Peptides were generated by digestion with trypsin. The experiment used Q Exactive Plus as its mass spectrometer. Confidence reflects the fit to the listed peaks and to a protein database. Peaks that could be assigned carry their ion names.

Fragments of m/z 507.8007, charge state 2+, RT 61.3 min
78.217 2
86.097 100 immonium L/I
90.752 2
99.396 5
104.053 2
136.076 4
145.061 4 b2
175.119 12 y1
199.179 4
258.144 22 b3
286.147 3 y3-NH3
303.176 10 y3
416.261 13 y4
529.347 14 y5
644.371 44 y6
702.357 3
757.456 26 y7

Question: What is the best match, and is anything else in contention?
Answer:
1. SGLIDLLGAR | 99%

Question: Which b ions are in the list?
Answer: b2 and b3.

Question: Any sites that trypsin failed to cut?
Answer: It has none.